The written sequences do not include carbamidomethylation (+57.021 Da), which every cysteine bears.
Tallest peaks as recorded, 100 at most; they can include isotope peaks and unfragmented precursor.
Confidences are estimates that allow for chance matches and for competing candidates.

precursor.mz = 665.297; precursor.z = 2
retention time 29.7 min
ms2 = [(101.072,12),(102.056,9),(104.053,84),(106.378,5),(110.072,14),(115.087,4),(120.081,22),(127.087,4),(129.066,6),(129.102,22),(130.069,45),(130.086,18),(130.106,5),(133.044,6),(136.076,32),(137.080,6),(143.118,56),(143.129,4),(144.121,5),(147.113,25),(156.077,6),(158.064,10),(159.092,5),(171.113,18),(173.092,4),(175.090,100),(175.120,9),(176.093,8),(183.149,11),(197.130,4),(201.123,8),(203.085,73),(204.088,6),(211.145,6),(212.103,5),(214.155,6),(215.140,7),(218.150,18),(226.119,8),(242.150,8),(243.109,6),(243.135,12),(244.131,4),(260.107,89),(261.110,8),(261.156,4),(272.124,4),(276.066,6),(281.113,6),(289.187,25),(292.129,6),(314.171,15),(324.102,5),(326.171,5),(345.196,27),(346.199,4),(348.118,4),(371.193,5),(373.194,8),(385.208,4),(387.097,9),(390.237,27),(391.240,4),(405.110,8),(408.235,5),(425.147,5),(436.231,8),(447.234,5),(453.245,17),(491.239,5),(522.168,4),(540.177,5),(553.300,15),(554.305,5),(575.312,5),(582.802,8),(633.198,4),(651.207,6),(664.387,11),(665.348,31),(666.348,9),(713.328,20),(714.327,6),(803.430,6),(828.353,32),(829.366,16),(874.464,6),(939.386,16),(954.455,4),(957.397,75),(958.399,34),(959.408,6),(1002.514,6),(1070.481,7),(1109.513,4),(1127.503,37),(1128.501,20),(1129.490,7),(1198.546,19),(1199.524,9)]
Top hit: MAGIEDCYTAAK
Probability: 99%
Modifications: only the fixed ones; Chemical formula: C55H88N14O20S2; Theoretical neutral mass: 1328.5741 Da; Explained intensity: 74%; Backbone bonds with an ion: 11 of 11; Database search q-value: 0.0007; Neutral mass: 1328.579 Da; Peptide ends: one end was not made by the enzyme; Order taken from the database: none
Peak assignments: 147.113 y1; 218.150 y2; 289.187 y3; 390.237 y4; 553.300 y5; 713.328 y6; 828.353 y7; 957.397 y8; 1070.481 y9; 1127.503 y10; 1198.546 y11; 203.085 b2; 260.107 b3; 373.194 b4; 129.102 y1-H2O; 130.086 y1-NH3; 201.123 y2-NH3; 939.386 y8-H2O; 175.090 a2; 345.196 a4; 101.072 internal AG-CO; 129.066 internal AG; 143.118 internal GI-CO; 171.113 internal GI; 173.092 internal TA; 215.140 internal IE-CO; 226.119 internal TAA-H2O; 242.150 internal AGI; 243.135 internal IE; 244.131 internal TAA; 276.066 internal DC; 324.102 internal CY; 371.193 internal AGIE; 387.097 internal EDC-H2O; 405.110 internal EDC; 425.147 internal CYT; 540.177 internal DCYT; 102.056 immonium E; 104.053 immonium M; 133.044 immonium C(cam); 136.076 immonium Y; 130.106 y1-H2O 13C; 137.080 immonium Y 13C; 144.121 internal GI-CO 13C; 176.093 a2 13C; 204.088 b2 13C; 261.110 b3 13C; 346.199 a4 13C; 391.240 y4 13C; 554.305 y5 13C; 714.327 y6 13C; 958.399 y8 13C; 959.408 y8 13C2; 1128.501 y10 13C

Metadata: The protease here was trypsin. How were the ions fragmented? By HCD.